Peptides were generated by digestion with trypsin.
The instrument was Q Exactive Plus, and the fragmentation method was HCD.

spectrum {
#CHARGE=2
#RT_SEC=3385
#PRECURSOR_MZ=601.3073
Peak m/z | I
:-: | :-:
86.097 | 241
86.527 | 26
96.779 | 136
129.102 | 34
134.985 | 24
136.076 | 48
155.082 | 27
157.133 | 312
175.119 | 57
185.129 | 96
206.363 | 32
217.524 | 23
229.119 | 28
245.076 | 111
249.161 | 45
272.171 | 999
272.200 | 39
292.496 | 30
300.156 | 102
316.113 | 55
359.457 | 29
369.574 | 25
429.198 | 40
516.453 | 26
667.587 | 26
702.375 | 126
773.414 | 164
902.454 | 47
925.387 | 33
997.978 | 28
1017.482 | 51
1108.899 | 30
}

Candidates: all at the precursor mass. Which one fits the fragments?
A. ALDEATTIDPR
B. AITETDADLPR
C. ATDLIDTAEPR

The answer is A, ALDEATTIDPR. Number of matched b and y ions: 9 for A, 4 for B and 2 for C.

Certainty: high
Fragment ions: 86.097 -> imm L/I; 157.133 -> a2; 175.119 -> y1; 185.129 -> b2; 229.119 -> int LD; 245.076 -> int DE; 272.171 -> y2; 300.156 -> b3; 316.113 -> int DEA; 429.198 -> b4; 702.375 -> y6; 773.414 -> y7; 902.454 -> y8; 1017.482 -> y9